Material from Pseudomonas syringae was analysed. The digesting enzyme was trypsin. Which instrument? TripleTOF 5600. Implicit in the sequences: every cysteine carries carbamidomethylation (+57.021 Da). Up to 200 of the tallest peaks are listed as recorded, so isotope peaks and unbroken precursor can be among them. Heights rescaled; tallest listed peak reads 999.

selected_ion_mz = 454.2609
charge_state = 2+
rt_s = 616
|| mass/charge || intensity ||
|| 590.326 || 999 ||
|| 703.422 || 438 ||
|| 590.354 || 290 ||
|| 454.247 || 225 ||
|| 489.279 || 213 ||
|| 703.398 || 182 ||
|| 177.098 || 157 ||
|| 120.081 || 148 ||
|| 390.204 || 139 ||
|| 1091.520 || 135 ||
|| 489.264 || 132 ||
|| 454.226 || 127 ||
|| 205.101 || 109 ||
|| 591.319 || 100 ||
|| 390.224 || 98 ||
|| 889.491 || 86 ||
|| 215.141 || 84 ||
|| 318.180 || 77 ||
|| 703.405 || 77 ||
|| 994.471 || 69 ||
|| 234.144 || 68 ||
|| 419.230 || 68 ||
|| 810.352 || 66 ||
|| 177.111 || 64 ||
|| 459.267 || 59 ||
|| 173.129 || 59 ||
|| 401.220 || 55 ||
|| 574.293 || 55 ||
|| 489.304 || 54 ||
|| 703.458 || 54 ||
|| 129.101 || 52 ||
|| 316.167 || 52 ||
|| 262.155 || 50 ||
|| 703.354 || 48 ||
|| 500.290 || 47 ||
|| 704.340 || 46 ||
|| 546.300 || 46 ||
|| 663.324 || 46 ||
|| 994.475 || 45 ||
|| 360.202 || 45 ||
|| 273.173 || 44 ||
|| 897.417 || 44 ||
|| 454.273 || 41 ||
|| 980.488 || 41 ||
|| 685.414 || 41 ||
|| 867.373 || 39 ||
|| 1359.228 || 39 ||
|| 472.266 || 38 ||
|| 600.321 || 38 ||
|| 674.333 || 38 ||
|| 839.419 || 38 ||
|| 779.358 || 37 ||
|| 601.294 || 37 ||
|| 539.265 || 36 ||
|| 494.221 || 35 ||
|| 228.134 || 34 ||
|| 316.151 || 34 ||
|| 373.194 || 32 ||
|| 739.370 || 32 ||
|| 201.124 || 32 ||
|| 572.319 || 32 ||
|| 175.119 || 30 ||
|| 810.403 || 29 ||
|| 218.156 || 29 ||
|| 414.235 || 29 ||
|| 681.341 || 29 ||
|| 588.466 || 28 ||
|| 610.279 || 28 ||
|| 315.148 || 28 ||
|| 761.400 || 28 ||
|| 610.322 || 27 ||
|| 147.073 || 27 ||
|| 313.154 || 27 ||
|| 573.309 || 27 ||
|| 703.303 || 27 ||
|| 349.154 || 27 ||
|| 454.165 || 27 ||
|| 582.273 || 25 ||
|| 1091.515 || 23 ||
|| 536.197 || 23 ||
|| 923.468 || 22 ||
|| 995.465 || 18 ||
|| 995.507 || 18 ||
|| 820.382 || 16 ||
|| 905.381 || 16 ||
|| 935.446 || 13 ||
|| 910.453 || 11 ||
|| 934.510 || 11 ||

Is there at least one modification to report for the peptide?
None.

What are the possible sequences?
GFITVQSR
Probability: 99%
Not ruled out: -

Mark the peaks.
imm(F) 120.08, y1 175.12, b2 205.10, y2 262.16, b3 318.18, y3 390.20, b4-H2O 401.22, b4 419.23, y4 489.28, b5-H2O 500.29, y5-H2O 572.32, y5-NH3 573.31, y5 590.33, y6-H2O 685.41, y6 703.41

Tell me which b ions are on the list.
b2, b3 and b4.